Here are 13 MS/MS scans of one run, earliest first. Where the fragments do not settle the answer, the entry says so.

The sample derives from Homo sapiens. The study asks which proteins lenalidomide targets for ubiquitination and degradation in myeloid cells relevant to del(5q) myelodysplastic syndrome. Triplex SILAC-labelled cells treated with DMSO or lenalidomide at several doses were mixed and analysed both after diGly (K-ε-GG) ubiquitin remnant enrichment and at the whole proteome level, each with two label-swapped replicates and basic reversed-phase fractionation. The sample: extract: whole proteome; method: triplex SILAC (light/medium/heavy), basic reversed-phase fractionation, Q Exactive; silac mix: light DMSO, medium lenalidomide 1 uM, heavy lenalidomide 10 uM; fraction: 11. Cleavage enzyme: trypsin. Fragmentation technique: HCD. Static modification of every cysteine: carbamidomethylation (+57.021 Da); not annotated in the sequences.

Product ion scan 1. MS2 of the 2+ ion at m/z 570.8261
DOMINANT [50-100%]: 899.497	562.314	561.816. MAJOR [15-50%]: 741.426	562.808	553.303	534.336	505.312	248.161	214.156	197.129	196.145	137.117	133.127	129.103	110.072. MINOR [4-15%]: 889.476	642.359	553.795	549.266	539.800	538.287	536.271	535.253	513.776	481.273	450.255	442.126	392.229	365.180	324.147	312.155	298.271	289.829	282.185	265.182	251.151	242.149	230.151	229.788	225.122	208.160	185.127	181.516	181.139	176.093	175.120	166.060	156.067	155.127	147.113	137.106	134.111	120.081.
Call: QISAVHKETK, confident
Modified residues: none | Elemental formula: C49H85N15O16 | Cleavages seen: 5 of 9 | Measured neutral mass: 1139.638 Da
Matched peaks:
precursor-NH3++	562.314
precursor-H2O++	561.816
y(8)	899.497
a(2)	214.156
y(1)-H2O	129.103
imm(H)	110.072
y(2)	248.161
y(6)	741.426
y(1)	147.113
y(5)	642.359
y(8)++	450.255
b(2)	242.149
b(3)-NH3	312.155
y(2)-H2O	230.151
b(2)-NH3	225.122
b(5)-H2O	481.273

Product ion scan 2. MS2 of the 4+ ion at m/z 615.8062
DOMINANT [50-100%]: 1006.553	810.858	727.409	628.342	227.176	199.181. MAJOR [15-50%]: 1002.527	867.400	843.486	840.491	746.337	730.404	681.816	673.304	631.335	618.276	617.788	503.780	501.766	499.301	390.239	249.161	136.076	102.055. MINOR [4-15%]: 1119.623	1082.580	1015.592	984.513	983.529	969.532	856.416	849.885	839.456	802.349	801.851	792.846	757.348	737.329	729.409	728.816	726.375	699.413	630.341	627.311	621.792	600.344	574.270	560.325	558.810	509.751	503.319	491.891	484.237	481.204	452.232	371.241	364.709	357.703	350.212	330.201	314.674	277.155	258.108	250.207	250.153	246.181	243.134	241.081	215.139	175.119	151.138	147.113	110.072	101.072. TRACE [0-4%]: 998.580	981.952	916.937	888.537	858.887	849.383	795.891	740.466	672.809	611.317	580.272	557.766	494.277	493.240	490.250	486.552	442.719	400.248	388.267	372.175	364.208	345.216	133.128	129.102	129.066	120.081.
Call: RTIQEVLEEQSEDEDREAKR, confident
Modified residues: none | Elemental formula: C99H166N32O41 | Cleavages seen: 13 of 19 | Measured neutral mass: 2459.196 Da
Matched peaks:
b(5)	628.342
y(13)++	810.858
b(6)	727.409
y(12)++	746.337
y(14)++	867.400
y(10)++	617.788
b(7)	840.491
y(11)++	681.816
imm(E)	102.055
y(11)-NH3++	673.304
b(4)	499.301
y(13)-NH3++	802.349
b(8)	969.532
b(5)++	314.674
b(3)	371.241
y(1)	175.119
y(13)-H2O++	801.851
y(12)-H2O++	737.329
imm(Q)	101.072
y(9)++	574.270
y(8)++	509.751
y(7)++	452.232
a(6)	699.413
b(4)++	250.153
y(5)++	330.201
a(5)	600.344
y(15)++	916.937
b(6)++	364.208
y(11)-H2O++	672.809
internal LEE	372.175
b(5)-NH3	611.317
y(14)-NH3++	858.887

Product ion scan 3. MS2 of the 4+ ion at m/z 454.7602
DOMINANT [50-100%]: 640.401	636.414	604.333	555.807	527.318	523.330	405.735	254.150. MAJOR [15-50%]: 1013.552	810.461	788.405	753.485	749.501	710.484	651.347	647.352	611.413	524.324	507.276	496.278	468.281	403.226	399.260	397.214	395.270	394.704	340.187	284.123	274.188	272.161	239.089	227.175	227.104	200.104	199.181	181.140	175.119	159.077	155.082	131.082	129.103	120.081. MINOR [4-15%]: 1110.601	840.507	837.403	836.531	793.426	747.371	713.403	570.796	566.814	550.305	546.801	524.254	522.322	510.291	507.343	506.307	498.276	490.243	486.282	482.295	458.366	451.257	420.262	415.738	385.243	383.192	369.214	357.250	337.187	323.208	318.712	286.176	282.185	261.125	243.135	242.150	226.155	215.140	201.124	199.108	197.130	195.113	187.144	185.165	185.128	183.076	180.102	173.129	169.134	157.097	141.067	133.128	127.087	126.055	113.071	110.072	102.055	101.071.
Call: VGPELLPPPKHTFEVR, confident
Modified residues: none | Elemental formula: C85H134N22O22 | Cleavages seen: 12 of 15 | Measured neutral mass: 1815.012 Da
Matched peaks:
y(9)++	555.807
b(3)	254.150
y(10)++	604.333
internal PEL	340.187
y(2)	274.188
y(6)	788.405
a(2)	129.103
y(8)	1013.552
y(8)++	507.276
y(5)	651.347
imm(F)	120.081
y(3)	403.226
y(6)++	394.704
internal GPE	284.123
b(5)	496.278
y(1)	175.119
a(5)	468.281
y(9)	1110.601
imm(H)	110.072
a(3)	226.155
y(14)++++	415.738
y(9)-H2O++	546.801
y(8)-H2O++	498.276
b(2)	157.097
internal PPK	323.208
b(4)	383.192
imm(E)	102.055
internal PPPK	420.262

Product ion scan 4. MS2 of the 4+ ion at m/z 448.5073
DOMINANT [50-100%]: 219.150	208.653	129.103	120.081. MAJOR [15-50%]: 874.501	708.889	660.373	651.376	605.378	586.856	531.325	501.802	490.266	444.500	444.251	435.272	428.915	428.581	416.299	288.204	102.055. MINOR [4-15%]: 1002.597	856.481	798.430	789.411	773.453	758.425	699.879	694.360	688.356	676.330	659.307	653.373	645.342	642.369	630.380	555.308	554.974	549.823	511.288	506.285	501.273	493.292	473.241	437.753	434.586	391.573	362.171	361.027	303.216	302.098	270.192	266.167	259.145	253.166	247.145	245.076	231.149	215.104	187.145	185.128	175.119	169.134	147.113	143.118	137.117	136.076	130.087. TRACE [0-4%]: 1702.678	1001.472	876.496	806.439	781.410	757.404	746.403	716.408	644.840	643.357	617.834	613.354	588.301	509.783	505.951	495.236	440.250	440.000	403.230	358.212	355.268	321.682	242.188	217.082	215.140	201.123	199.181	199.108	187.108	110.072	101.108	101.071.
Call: KFVDEGIKTLEDLRK, confident
Modified residues: none | Elemental formula: C80H135N21O25 | Cleavages seen: 14 of 14 | Measured neutral mass: 1790.000 Da
Matched peaks:
y(1)-H2O	129.103
imm(F)	120.081
y(3)++	208.653
internal FV-CO	219.150
y(12)++	708.889
y(3)	416.299
precursor-NH3++++ M+1	444.500
imm(E)	102.055
y(4)	531.325
precursor-NH3++++	444.251
y(7)	874.501
y(8)++	501.802
y(5)	660.373
b(4)	490.266
y(10)++	586.856
y(11)++	651.376
y(7)++	437.753
y(13)++	758.425
y(6)	773.453
y(10)+++	391.573
internal TL-CO	187.145
y(1)	147.113
y(2)	303.216
internal DEG	302.098
b(4)-NH3	473.241
y(4)++	266.167
internal FV	247.145
y(1)-NH3	130.087
y(14)+++ M+1	555.308
y(12)-H2O++	699.879
b(6)	676.330
y(11)+++	434.586
y(8)	1002.597
b(2)-NH3	259.145
b(12)++	688.356
internal FVD	362.171
y(14)+++	554.974
b(6)-NH3	659.307
internal LR	270.192
b(9)-NH3++	501.273
b(7)	789.411
internal DE	245.076
internal VD	215.104
y(8)-NH3++	493.292
y(5)-H2O++	321.682
b(3)-NH3	358.212
y(13)+++	505.951
internal VD-CO	187.108
a(1)	101.108
internal DE-CO	217.082
internal TL	215.140
b(9)++	509.783
internal IK	242.188

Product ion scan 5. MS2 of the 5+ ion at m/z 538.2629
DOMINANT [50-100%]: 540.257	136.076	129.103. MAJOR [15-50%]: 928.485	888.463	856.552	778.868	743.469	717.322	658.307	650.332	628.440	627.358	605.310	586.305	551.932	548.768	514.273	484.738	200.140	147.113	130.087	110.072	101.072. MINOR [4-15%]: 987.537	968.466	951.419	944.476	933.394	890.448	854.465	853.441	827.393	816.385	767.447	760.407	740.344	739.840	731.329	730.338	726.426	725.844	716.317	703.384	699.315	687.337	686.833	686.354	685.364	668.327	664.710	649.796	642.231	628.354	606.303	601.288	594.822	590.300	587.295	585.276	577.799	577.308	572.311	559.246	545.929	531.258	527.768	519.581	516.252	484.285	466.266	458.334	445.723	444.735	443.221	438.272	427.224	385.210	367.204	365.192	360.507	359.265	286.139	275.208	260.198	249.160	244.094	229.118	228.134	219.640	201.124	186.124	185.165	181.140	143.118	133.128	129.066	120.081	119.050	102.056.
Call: NIHGYMKDIENYIQDGKDDYKK, confident
Modified residues: none | Elemental formula: C118H179N31O39S | Cleavages seen: 14 of 21 | Measured neutral mass: 2686.278 Da
Matched peaks:
imm(Y)	136.076
y(1)-H2O	129.103
y(9)-NH3++	540.257
y(9)++	548.768
y(1)	147.113
y(10)++	605.310
b(11)++	658.307
imm(Q)	101.072
a(2)	200.140
y(1)-NH3	130.087
y(8)++	484.738
imm(H)	110.072
b(12)++ M+1	740.344
b(11)-NH3++	649.796
y(7)++	427.224
b(12)++	739.840
b(7)-NH3	827.393
y(3)	438.272
b(12)-NH3++	731.329
b(13)+++	531.258
y(8)	968.466
y(5)	668.327
b(3)	365.192
y(7)	853.441
b(6)	716.317
b(10)++	601.288
b(5)	585.276
b(2)	228.134
imm(E)	102.056
y(3)++	219.640
y(2)	275.208

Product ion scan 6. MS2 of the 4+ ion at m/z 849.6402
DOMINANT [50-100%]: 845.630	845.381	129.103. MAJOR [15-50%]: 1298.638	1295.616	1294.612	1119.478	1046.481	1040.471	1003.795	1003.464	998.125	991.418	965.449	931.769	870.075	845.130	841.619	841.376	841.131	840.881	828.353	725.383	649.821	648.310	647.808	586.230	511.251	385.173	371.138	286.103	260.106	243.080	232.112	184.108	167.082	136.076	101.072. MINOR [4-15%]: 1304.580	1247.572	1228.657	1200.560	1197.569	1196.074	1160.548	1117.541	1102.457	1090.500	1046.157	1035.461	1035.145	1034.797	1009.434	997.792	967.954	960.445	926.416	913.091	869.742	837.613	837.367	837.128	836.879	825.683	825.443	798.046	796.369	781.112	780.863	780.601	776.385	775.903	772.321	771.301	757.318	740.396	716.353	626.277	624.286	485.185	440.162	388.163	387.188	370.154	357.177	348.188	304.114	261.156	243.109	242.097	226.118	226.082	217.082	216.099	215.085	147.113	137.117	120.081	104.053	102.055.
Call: QMQNTGESEASGNKEMIEALKQYAMDYSNK, confident
Modified residues: none | Elemental formula: C140H223N39O53S3 | Cleavages seen: 19 of 29 | Measured neutral mass: 3394.532 Da
Matched peaks:
precursor-NH3++++ M+1	845.630
precursor-NH3++++	845.381
y(1)-H2O	129.103
precursor-H2O++++	845.130
a(1)	101.072
y(27)+++ M+1	1003.795
y(8)	991.418
y(9)	1119.478
y(4)	511.251
b(3)-NH3	371.138
y(25)+++	931.769
a(2)	232.112
y(7)	828.353
b(2)-NH3	243.080
b(5)-NH3	586.230
y(26)+++	965.449
b(2)	260.106
y(23)+++ M+1	870.075
imm(Y)	136.076
y(27)+++	1003.464
y(13)++	780.863
y(6)	757.318
y(10)	1247.572
y(9)-NH3	1102.457
y(2)	261.156
y(3)	348.188
internal ASG	216.099
y(5)	626.277
y(23)+++	869.742
b(2)-H2O	242.097
y(1)	147.113
b(4)-NH3	485.185
y(20)++	1160.548
b(3)	388.163
y(10)++	624.286
imm(M)	104.053
y(21)++	1196.074
imm(E)	102.055
y(12)++	716.353
b(7)-H2O	771.301
y(28)+++	1046.157
b(3)-H2O	370.154
b(19)-H2O++	1009.434

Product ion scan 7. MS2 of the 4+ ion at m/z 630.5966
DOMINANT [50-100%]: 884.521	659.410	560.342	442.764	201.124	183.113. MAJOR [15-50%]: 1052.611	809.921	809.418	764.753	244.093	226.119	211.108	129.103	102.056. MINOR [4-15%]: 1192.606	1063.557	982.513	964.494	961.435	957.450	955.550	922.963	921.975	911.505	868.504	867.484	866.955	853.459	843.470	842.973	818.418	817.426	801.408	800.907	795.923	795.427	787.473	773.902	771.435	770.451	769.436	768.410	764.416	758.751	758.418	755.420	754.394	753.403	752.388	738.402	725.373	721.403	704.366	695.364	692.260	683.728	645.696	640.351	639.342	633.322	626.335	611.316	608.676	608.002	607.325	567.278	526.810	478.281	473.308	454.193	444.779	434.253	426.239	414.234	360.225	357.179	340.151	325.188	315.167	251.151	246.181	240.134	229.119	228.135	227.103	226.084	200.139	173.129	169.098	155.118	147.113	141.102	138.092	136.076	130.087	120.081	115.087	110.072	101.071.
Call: EVENLLHFVEKEPAPQVSLNVK, confident
Modified residues: none | Elemental formula: C114H183N29O35 | Cleavages seen: 16 of 21 | Measured neutral mass: 2518.357 Da
Matched peaks:
y(8)++	442.764
a(2)	201.124
y(6)	659.410
y(5)	560.342
y(8)	884.521
a(1)	102.056
b(2)-H2O	211.108
y(10)	1052.611
b(14)-NH3++	809.921
internal PQ	226.119
y(1)-H2O	129.103
b(14)-H2O++	809.418
y(20)+++ M+1	764.753
internal EN	244.093
imm(H)	110.072
b(5)-H2O	567.278
y(8)-NH3++	434.253
y(7)	787.473
imm(F)	120.081
b(10)-H2O	1192.606
y(10)++	526.810
y(4)	473.308
y(1)	147.113
y(20)+++	764.416
b(2)	229.119
y(3)	360.225
y(15)++ M+1	843.470
b(12)-H2O++	725.373
b(8)-H2O	964.494
internal PA	169.098
b(4)-H2O	454.193
y(7)-NH3	770.451
internal KEPA	426.239
imm(Q)	101.071
internal LH	251.151
internal EN-H2O	226.084
y(16)++	911.505
y(14)++	769.436
y(19)+++	721.403
y(16)+++	608.002
b(3)-H2O	340.151
internal PA-CO	141.102
b(14)++	818.418
internal ENL	357.179
internal VSLN	414.234
y(15)++	842.973
internal QVS	315.167
y(1)-NH3	130.087
internal NL	228.135
b(16)-H2O++	921.975
b(9)-H2O	1063.557
b(7)-H2O	817.426
y(2)	246.181
b(13)-H2O++	773.902
internal NL-CO	200.139
b(8)	982.513
internal PQV	325.188
y(9)++	478.281
b(15)++	866.955
y(17)+++	645.696
internal EP	227.103
y(9)	955.550
precursor-NH3++++	626.335

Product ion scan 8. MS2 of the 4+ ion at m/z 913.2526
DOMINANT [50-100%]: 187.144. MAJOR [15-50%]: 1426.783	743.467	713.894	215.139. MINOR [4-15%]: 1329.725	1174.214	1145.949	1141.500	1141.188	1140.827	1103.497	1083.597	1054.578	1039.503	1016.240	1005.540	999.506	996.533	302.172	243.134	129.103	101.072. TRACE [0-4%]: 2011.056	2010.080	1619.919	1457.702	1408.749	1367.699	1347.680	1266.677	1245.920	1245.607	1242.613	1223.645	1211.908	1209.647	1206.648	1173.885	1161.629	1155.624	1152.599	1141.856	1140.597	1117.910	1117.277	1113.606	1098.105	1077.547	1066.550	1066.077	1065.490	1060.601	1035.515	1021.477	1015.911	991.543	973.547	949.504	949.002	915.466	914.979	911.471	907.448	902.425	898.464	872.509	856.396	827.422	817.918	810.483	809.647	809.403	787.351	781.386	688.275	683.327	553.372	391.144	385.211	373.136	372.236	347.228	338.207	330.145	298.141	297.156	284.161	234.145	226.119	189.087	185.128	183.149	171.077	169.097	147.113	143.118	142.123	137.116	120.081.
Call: TISTSDPAEVLVKNSQ[+0.9840]PIKTLPPATSTEPSVILSK, leaning; else TISTSDPAEVLVKN[+0.9840]SQPIKTLPPATSTEPSVILSK, doubtful
Localization is not certain.
Measured neutral mass: 3648.981 Da
Matched peaks, taking the likeliest candidate:
a(2)	187.144
b(2)	215.139
y(14)++	713.894
y(14)	1426.783
y(7)	743.467
y(33)+++	1145.949
b(19)++	1005.540
y(1)-H2O	129.103
y(13)	1329.725
y(29)+++ M+1	1016.240
b(19)-H2O++	996.533
b(3)	302.172
internal ST	189.087
internal STSD	391.144
y(10)	1060.601
y(3)	347.228
b(23)++	1209.647
b(19)	2010.080
y(8)	872.509
y(7)++	372.236
y(2)	234.145
y(29)+++	1015.911
b(4)-H2O	385.211
internal ST-H2O	171.077
b(3)-H2O	284.161
internal PA	169.097
b(16)-H2O++	827.422
y(14)-H2O	1408.749
y(9)	973.547
internal PIKTL	553.372
y(11)	1161.629
internal PAE	298.141
y(21)++	1098.105
y(1)	147.113

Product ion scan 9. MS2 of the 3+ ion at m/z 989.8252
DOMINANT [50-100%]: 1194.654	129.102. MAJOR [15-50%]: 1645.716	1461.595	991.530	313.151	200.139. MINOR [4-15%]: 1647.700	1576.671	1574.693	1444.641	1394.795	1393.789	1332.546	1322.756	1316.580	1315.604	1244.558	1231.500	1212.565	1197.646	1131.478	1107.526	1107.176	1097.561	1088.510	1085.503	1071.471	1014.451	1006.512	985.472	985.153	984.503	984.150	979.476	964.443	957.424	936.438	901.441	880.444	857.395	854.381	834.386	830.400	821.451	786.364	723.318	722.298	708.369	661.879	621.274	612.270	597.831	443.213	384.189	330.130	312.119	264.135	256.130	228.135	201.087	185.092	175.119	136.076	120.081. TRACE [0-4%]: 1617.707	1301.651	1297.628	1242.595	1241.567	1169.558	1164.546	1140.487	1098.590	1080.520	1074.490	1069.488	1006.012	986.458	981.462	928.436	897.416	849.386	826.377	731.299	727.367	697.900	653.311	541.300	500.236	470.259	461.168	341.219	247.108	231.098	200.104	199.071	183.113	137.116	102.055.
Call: [+42.0106]-ASELGARDDGGCTELAKPLYLQYLER, confident
Modified residues: acetylation on the N-terminus | Elemental formula: C128H203N35O44S | Cleavages seen: 17 of 25 | Measured neutral mass: 2966.454 Da
Matched peaks:
y(9)	1194.654
b(16)	1645.716
b(14)	1461.595
b(15)	1574.693
y(10)++	661.879
y(10)	1322.756
b(3)	330.130
b(9)	957.424
y(9)++	597.831
y(11) M+1	1394.795
y(1)	175.119
imm(Y)	136.076
y(11)	1393.789
b(12)	1231.500
b(4)	443.213
b(14)-H2O++	722.298
y(6)	821.451
b(11)	1071.471
y(17)++ M+1	1006.512
b(10)	1014.451
b(2)	201.087
b(13)	1332.546
b(3)-H2O	312.119
precursor-NH3+++	984.150
y(5)	708.369
y(17)++	1006.012
a(10)	986.458
imm(E)	102.055
b(7)	727.367
b(5)	500.236
b(14)++	731.299

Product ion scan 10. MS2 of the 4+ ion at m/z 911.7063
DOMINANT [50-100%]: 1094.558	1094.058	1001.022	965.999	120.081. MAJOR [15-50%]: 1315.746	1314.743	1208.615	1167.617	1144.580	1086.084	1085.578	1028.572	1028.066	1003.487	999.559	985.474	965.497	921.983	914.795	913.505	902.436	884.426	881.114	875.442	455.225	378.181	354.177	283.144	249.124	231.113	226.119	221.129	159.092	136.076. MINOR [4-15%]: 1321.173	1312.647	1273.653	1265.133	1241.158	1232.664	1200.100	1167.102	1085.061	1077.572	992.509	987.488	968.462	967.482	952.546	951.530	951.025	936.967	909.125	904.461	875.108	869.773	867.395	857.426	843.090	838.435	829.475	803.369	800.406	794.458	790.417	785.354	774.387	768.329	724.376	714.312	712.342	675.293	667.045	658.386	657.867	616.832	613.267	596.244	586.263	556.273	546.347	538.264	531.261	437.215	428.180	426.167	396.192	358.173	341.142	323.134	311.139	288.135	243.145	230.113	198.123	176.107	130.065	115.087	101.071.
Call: QTQSWTAVTPQQTWASPAEVVDLTLDEDSRRK, fairly confident
Modified residues: none | Elemental formula: C157H247N45O55 | Cleavages seen: 15 of 31 | Measured neutral mass: 3642.796 Da
Matched peaks:
y(18)++	1001.022
y(19)++ M+1	1094.558
y(17)++ M+1	965.999
y(19)++	1094.058
y(20)++	1144.580
y(17)++	965.497
y(16)++	921.983
internal PQQ	354.177
y(23)+++	881.114
imm(W)	159.092
y(5)+++	221.129
internal TPQQ	455.225
b(9)-H2O	985.474
y(21)++	1208.615
b(8)-H2O	884.426
b(8)	902.436
y(24)+++	914.795
b(9)	1003.487
y(23)++	1321.173
b(7)-H2O	785.354
a(1)	101.071
y(21)-NH3++	1200.100
b(2)	230.113
b(4)-NH3	428.180
y(23)-NH3++	1312.647
y(10)	1232.664
b(7)	803.369
y(10)++	616.832
y(18)-NH3++	992.509
y(4)	546.347
b(5)-H2O	613.267
y(6)	790.417
internal PQQTWA	712.342
b(3)	358.173
b(3)-NH3	341.142
y(19)-H2O++	1085.061

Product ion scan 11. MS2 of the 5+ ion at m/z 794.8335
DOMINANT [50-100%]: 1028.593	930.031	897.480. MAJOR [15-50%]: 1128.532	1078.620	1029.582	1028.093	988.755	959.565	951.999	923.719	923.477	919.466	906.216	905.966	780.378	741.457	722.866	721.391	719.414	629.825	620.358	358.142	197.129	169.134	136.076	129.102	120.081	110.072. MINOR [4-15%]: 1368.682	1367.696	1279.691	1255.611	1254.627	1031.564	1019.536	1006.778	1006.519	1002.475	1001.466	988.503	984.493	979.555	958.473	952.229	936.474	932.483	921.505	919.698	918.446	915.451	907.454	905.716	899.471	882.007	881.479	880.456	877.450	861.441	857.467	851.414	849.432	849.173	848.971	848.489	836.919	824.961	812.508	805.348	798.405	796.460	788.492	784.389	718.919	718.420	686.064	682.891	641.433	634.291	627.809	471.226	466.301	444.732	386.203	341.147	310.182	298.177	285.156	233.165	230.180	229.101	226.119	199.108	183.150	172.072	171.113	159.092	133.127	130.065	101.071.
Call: LKENGQQVPMELYNGITPVPLSGLIHIIGHPYGEKK, fairly confident
Modified residues: none | Elemental formula: C181H289N47O51S | Cleavages seen: 12 of 35 | Measured neutral mass: 3969.131 Da
Matched peaks:
y(17)++	930.031
y(19)++ M+1	1028.593
b(8)	897.480
y(19)++	1028.093
y(17)+++	620.358
y(20)++	1078.620
y(20)+++	719.414
internal PME	358.142
imm(Y)	136.076
y(6)	721.391
imm(H)	110.072
y(1)-H2O	129.102
y(15)++	824.961
internal TPV	298.177
internal PMEL	471.226
b(12)	1367.696
b(7)	798.405
internal NGI	285.156
b(15)++	851.414
internal NGIT	386.203
b(8)-NH3	880.456
b(11)	1254.627
y(8)	915.451
imm(Q)	101.071
y(18)++	979.555
b(11)++	627.809
internal PMELY	634.291
y(17)-NH3++	921.505
b(17)++	958.473

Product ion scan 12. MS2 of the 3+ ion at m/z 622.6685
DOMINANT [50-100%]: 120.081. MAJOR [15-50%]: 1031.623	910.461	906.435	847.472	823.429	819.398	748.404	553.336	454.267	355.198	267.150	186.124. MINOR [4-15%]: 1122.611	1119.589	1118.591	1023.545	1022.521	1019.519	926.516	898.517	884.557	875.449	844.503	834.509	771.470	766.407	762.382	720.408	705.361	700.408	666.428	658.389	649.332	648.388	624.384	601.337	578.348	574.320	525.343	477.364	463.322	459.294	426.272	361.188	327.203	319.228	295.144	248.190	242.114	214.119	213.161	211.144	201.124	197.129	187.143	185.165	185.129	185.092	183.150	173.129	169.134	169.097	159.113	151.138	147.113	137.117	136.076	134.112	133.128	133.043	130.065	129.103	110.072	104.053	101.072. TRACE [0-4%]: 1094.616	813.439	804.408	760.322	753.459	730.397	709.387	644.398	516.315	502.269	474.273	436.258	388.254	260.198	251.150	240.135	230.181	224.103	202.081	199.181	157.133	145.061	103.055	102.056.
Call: FFPSGLVVLSGGMDAQLK, confident
Modified residues: none | Elemental formula: C86H136N20O24S | Cleavages seen: 13 of 17 | Measured neutral mass: 1864.984 Da
Matched peaks:
imm(F)	120.081
a(2)	267.150
y(9)	906.435
internal PSGLV	454.267
b(7)	748.404
internal PSGLVV	553.336
y(8)	819.398
internal PSGL	355.198
b(8)	847.472
b(2)	295.144
y(7)	762.382
b(6)	649.332
y(10)	1019.519
internal PSG	242.114
imm(M)	104.053
y(5)	574.320
y(1)-H2O	129.103
y(4)	459.294
imm(Q)	101.072
y(1)	147.113
a(7)	720.408
y(6)	705.361
y(11) M+1	1119.589
y(11)	1118.591
y(2)	260.198
internal SGG	202.081
b(7)-H2O	730.397
internal PSG-H2O	224.103
y(3)	388.254

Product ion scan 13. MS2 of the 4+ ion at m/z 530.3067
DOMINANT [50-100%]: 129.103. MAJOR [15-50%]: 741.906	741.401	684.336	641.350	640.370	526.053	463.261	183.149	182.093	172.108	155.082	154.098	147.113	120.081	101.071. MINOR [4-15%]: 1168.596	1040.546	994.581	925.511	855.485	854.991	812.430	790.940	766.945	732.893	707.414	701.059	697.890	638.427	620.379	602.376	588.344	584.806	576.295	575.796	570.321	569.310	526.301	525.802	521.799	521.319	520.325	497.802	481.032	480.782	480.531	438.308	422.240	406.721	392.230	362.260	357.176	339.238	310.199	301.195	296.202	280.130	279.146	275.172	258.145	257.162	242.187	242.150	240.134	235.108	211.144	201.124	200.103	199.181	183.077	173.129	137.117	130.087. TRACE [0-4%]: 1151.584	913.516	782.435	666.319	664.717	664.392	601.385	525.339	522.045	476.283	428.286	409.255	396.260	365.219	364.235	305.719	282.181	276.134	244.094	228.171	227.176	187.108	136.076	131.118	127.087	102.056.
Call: QAPLKVSLLQDLKDFFQK, confident
Modified residues: none | Elemental formula: C99H160N24O27 | Cleavages seen: 15 of 17 | Measured neutral mass: 2117.198 Da
Matched peaks:
y(1)-H2O	129.103
imm(F)	120.081
y(12)++ M+1	741.906
y(5)	684.336
y(12)++	741.401
y(7)++	463.261
y(10)++	641.350
b(2)-H2O	182.093
a(2)	172.108
y(1)	147.113
y(16)+++	640.370
internal PL-CO	183.149
a(1)	101.071
precursor-NH3++++	526.053
y(13)++	790.940
internal PLK	339.238
y(4)	569.310
y(14)++ M+1	855.485
y(6)	812.430
internal SL-CO	173.129
y(8)	1040.546
b(4)-H2O	392.230
y(9)-NH3++	576.295
precursor-NH3++++ M+1	526.301
y(1)-NH3	130.087
y(14)++	854.991
y(2)-NH3	258.145
precursor-H2O++++	525.802
internal SL	201.124
b(3)-NH3	280.130
internal PLKVSL	638.427
b(2)	200.103
y(9)++	584.806
y(14)+++	570.321
b(6)-H2O++	310.199
internal PL	211.144
b(11)-H2O++	588.344
y(16)++++ M+1	480.782
y(16)++++ M+2	481.032
b(5)-H2O	520.325
y(2)	275.172
y(3)	422.240
internal LQD	357.176
b(6)-NH3	620.379
y(11)++	697.890
b(2)-NH3	183.077
b(3)-H2O	279.146
internal LK	242.187
y(16)++++	480.531
internal LL-CO	199.181
y(9)-H2O++	575.796
internal LQ	242.150
y(7)	925.511
y(12)-NH3++	732.893
internal PLKV	438.308
y(9)	1168.596
y(6)++	406.721
b(7)-NH3	707.414
y(2)-H2O	257.162
b(14)-NH3++	766.945
internal APL	282.181
internal PLKVS	525.339
internal KV	228.171
internal VS	187.108
internal QD	244.094
internal LKVS	428.286
internal FQ	276.134
internal LL	227.176
y(9)-NH3	1151.584
y(13)-NH3++	782.435
y(5)-H2O	666.319
b(16)-H2O++	913.516